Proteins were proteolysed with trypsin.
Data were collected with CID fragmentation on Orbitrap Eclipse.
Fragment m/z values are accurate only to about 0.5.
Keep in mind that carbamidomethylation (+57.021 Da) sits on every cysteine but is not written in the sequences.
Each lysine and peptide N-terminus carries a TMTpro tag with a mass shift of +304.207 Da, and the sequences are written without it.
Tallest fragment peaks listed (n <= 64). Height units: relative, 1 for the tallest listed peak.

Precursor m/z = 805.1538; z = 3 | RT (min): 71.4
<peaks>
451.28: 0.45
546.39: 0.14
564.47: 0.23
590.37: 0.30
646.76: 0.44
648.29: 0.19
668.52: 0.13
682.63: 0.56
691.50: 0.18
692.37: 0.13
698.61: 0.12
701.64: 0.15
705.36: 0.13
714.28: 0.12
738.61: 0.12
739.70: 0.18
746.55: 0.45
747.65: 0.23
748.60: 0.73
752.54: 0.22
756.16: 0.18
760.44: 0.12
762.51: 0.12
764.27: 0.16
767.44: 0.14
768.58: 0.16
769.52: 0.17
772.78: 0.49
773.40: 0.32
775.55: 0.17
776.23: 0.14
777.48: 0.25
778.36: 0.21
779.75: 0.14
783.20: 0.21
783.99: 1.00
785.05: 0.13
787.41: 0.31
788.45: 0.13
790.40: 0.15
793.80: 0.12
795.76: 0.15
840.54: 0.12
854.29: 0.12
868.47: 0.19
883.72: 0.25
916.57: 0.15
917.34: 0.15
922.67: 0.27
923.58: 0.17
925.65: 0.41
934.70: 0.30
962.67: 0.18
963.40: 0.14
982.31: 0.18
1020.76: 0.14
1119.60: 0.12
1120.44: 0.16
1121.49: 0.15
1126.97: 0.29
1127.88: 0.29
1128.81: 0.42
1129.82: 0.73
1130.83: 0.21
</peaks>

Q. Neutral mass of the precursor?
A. Take the m/z, subtract 1.00728, multiply what remains by 3, and you get 2412.440 Da.

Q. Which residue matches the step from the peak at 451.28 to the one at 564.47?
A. Peak-to-peak difference 113.19; matches leucine or isoleucine (L/I), residue mass 113.08.

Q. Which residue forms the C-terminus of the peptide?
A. The residue is lysine (K).

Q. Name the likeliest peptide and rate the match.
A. KLESILAQDQDLK
Estimated confidence: high

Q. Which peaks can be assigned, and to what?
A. 451.28 is y1; 564.47 is y2; 590.37 is b5(2+); 646.76 is b6(2+); 682.63 is b7(2+); 746.55 is b8(2+); 922.67 is y5; 923.58 is y5+i; 925.65 is b11(2+); 962.67 is b3-NH3; 982.31 is b12(2+)

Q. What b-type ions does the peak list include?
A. b5, b6, b7, b8, b11 and b12.

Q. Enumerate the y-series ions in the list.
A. y1, y2 and y5.

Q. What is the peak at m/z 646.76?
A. The annotation at m/z 646.76 is b6(2+), which stands for the first 6 residues (KLESIL), charge 2+.